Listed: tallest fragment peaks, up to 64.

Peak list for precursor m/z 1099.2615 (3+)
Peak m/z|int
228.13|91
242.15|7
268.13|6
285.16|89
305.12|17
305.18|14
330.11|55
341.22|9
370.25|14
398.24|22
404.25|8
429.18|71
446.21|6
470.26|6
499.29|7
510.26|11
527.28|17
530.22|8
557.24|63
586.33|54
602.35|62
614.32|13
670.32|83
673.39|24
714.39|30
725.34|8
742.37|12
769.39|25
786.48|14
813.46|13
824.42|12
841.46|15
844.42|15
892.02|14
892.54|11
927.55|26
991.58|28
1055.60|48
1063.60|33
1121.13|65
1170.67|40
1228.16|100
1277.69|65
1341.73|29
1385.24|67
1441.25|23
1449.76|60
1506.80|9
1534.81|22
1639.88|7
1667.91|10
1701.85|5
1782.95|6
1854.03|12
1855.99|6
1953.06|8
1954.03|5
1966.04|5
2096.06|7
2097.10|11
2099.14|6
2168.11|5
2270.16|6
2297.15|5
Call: NLGIESQVDVMQQATNAILRGGTILAPTVSAK
Confidence in the match: secure
Formula: C141H243N41O47S | Precursor mass error: +0.6 ppm | Bonds covered: 18 of 31 | Protein's organism: Mus musculus
Marked peaks: 228.13 [b(2)], 268.13 [b(3)-NH3], 285.16 [b(3)], 305.18 [y(3)], 370.25 [a(4)], 398.24 [b(4)], 404.25 [y(4)], 510.26 [b(5)-NH3], 527.28 [b(5)], 602.35 [y(6)], 614.32 [b(6)], 673.39 [y(7)], 725.34 [b(7)-NH3], 742.37 [b(7)], 786.48 [y(8)], 824.42 [b(8)-NH3], 841.46 [b(8)], 892.02 [y(18)++], 927.55 [y(19)++], 991.58 [y(20)++], 1055.60 [y(21)++], 1121.13 [y(22)++], 1170.67 [y(23)++], 1228.16 [y(24)++], 1277.69 [y(25)++], 1341.73 [y(26)++], 1385.24 [y(27)++], 1441.25 [y(28)-NH3++], 1449.76 [y(28)++], 1534.81 [y(30)++]

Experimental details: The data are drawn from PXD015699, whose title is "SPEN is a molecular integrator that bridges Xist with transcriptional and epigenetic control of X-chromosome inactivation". The sample was taken from Mus musculus. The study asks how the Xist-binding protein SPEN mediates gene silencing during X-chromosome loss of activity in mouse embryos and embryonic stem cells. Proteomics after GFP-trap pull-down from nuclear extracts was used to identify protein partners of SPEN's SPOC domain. The sample: material: nuclear extract; extract: GFP-trap immunoprecipitate. The enzyme used for digestion was trypsin. Spectra were acquired by HCD fragmentation; the instrument was Q Exactive HF-X.